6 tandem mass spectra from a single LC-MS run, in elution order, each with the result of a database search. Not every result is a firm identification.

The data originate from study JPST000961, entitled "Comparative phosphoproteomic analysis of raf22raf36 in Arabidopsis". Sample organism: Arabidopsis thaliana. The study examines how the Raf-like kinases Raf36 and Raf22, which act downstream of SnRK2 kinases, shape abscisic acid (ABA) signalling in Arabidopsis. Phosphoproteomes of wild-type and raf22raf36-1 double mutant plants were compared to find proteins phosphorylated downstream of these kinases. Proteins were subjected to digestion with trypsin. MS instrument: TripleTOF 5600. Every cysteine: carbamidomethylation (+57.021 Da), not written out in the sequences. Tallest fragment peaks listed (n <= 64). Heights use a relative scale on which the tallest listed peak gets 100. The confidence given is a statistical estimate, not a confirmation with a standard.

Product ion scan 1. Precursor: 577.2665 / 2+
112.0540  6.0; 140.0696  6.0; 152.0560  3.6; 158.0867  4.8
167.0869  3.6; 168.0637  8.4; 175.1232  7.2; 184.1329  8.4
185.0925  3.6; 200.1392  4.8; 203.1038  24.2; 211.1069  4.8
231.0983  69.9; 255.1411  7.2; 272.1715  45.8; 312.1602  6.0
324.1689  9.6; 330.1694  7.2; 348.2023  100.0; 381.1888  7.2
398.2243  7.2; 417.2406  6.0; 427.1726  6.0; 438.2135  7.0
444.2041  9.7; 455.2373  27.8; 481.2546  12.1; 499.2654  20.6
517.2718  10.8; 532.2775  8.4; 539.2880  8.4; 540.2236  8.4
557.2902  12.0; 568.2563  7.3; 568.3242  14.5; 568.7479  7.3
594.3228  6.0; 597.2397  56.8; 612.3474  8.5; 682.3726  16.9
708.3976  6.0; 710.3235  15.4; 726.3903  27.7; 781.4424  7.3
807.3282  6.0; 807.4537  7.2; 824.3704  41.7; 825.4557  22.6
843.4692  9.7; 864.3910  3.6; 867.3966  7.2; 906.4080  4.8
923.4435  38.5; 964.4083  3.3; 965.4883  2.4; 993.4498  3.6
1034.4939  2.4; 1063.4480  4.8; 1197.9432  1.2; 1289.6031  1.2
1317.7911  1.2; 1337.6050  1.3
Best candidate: TEVNLGTS[Phospho]PR
Estimated confidence: fairly high, 95%
Explained intensity: 56%
Assignments:
* 231.0983 = b2
* 597.2397 = y5
* 272.1715 = y2
* 824.3704 = y7
* 923.4435 = y8
* 726.3903 = y7-H3PO4
* 203.1038 = a2
* 825.4557 = y8-H3PO4
* 499.2654 = y5-H3PO4
* 710.3235 = y6
* 557.2902 = b5
* 444.2041 = b4
* 612.3474 = y6-H3PO4
* 539.2880 = b5-H2O
* 540.2236 = y4
* 568.2563 = prec-H2O++
* 568.7479 = prec-NH3++
* 255.1411 = y2-NH3
* 330.1694 = b3
* 312.1602 = b3-H2O
* 807.3282 = y7-NH3
* 906.4080 = y8-NH3

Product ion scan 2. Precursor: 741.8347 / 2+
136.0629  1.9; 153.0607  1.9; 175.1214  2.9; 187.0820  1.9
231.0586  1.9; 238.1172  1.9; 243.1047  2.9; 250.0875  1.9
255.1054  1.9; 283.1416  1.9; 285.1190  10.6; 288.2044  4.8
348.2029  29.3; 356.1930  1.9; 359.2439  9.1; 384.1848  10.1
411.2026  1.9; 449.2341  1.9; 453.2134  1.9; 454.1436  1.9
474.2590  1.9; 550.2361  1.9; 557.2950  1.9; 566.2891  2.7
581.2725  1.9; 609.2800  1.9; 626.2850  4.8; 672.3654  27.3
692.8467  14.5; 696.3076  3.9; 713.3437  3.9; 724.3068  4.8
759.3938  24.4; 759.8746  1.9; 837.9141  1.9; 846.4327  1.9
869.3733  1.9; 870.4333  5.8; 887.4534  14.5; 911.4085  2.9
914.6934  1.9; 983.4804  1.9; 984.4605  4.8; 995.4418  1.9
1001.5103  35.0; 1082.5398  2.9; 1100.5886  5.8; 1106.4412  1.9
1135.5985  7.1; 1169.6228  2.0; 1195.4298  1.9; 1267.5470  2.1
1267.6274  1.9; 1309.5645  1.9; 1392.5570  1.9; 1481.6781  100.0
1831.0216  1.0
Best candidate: T[Phospho]NSVNQSPTDAIR
Estimated confidence: medium, 70%
Next best: TNS[Phospho]VNQSPTDAIR [very low, 25%]
These differ only in where the modification sits.
Assignments (best match):
* 1001.5103 = y9
* 672.3654 = y6
* 759.3938 = y7
* 692.8467 = prec-H3PO4++
* 887.4534 = y8
* 285.1190 = b3-H3PO4
* 384.1848 = b4-H3PO4
* 359.2439 = y3
* 870.4333 = y8-NH3
* 1100.5886 = y10
* 288.2044 = y2
* 626.2850 = b6-H3PO4
* 984.4605 = y9-NH3
* 911.4085 = b9-H3PO4
* 175.1214 = y1
* 1082.5398 = y10-H2O
* 474.2590 = y4
* 557.2950 = y5-H2O
* 983.4804 = y9-H2O

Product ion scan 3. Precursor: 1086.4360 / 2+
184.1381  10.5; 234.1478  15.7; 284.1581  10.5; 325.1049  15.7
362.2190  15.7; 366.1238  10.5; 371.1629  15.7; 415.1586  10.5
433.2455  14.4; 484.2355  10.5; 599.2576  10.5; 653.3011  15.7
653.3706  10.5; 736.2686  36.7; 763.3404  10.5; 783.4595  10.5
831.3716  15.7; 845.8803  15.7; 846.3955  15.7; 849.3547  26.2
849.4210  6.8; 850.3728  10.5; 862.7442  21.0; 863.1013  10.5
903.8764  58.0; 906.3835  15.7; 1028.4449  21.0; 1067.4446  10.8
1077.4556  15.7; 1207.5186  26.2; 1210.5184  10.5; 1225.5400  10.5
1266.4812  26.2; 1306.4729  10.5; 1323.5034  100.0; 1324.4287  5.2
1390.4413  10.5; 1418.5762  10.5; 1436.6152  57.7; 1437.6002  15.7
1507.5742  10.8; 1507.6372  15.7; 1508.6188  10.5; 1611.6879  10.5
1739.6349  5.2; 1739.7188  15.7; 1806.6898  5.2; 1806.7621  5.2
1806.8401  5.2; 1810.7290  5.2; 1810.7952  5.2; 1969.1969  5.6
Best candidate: SYDPSDAIGTSSEEGY[Phospho]AGASK
Estimated confidence: fairly high, 85%
Explained intensity: 48%
Assignments:
* 1323.5034 = y13
* 903.8764 = y18++
* 1436.6152 = y14
* 736.2686 = b7
* 849.3547 = b8
* 1266.4812 = y12
* 234.1478 = y2
* 906.3835 = b9
* 1507.6372 = y15
* 433.2455 = y5
* 366.1238 = b3
* 1306.4729 = y13-NH3
* 1418.5762 = y14-H2O
* 1739.6349 = b16
* 1806.7621 = y18

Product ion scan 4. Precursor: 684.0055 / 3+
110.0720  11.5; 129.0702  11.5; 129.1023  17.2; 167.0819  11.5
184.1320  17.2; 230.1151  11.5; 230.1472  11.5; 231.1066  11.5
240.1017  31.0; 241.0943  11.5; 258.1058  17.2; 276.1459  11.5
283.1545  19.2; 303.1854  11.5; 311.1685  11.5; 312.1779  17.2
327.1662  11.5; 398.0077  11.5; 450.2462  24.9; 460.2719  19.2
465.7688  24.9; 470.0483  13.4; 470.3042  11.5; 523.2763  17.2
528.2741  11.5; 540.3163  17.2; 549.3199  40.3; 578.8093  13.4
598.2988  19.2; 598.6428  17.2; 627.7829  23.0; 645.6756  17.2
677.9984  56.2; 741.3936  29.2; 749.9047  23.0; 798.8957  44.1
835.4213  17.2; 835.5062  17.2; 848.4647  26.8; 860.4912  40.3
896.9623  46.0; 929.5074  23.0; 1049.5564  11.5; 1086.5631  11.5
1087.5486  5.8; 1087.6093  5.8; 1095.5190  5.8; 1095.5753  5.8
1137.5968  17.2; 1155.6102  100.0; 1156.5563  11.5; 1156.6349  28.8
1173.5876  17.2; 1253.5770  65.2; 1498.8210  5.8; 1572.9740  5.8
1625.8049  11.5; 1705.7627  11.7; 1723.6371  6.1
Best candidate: QEPVNTKPES[Phospho]PTLVFQR
Estimated confidence: high, 99%
Explained intensity: 48%
Assignments:
* 1155.6102 = y10-H3PO4
* 1253.5770 = y10
* 677.9984 = prec-H2O+++
* 896.9623 = y15++
* 798.8957 = y13++
* 549.3199 = y4
* 860.4912 = y7
* 240.1017 = b2-H2O
* 450.2462 = y3
* 749.9047 = y13-H3PO4++
* 929.5074 = y8-H3PO4
* 258.1058 = b2
* 540.3163 = internal PVNTK
* 230.1151 = a2
* 327.1662 = a3
* 1156.5563 = y9
* 1498.8210 = y13-H3PO4

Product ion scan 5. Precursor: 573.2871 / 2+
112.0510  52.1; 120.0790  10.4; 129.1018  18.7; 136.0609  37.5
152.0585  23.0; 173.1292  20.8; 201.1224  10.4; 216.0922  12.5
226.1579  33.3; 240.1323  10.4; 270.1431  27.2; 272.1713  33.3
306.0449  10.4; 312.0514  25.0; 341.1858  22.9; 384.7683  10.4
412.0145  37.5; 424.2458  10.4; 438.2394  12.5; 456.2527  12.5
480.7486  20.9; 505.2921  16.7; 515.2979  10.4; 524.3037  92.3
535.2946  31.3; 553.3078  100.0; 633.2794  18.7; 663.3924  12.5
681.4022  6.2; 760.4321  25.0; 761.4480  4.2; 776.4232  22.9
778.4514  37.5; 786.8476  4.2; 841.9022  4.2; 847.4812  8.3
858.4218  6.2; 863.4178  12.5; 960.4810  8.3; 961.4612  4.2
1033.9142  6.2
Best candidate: SLS[Phospho]PKPPSPR
Estimated confidence: high, 98%
Explained intensity: 50%
Assignments:
* 553.3078 = y5
* 524.3037 = prec-H3PO4++
* 778.4514 = y7
* 272.1713 = y2
* 535.2946 = y5-H2O
* 270.1431 = b3-H3PO4
* 776.4232 = b8-H3PO4
* 173.1292 = a2
* 438.2394 = y4-H2O
* 456.2527 = y4
* 663.3924 = y6-H2O
* 201.1224 = b2
* 424.2458 = y8-H3PO4++
* 847.4812 = y8-H3PO4
* 681.4022 = y6

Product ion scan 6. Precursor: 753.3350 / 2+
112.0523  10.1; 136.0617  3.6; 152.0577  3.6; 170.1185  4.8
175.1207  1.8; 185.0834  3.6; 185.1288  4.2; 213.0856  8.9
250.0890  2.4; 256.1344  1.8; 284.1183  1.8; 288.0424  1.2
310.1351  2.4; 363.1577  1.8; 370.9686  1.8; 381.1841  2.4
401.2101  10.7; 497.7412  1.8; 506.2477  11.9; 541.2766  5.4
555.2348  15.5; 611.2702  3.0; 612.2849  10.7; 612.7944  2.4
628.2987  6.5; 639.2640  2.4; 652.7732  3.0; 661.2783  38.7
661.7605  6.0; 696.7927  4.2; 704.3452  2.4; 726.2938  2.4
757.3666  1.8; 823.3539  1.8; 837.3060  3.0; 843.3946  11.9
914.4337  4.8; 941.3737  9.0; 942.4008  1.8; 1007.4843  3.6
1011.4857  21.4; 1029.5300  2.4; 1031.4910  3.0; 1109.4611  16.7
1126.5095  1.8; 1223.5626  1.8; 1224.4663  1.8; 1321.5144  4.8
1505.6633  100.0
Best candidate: LAPDPASQSAS[Phospho]PER
Estimated confidence: fairly high, 95%
Explained intensity: 81%
Assignments:
* 1505.6633 = prec
* 661.2783 = y12++
* 1011.4857 = y10-H3PO4
* 1109.4611 = y10
* 555.2348 = y10++
* 506.2477 = y10-H3PO4++
* 843.3946 = y8-H3PO4
* 401.2101 = y3
* 612.2849 = y12-H3PO4++
* 941.3737 = y8
* 213.0856 = internal PD
* 628.2987 = y6-H3PO4
* 541.2766 = y5-H3PO4
* 914.4337 = y9-H3PO4
* 185.1288 = b2
* 696.7927 = y13++
* 1007.4843 = b11-H3PO4
* 652.7732 = y12-NH3++
* 837.3060 = y7-NH3
* 704.3452 = prec-H3PO4++
* 726.2938 = y6
* 175.1207 = y1
* 1126.5095 = y11-H3PO4
* 1223.5626 = y12-H3PO4
* 1224.4663 = y11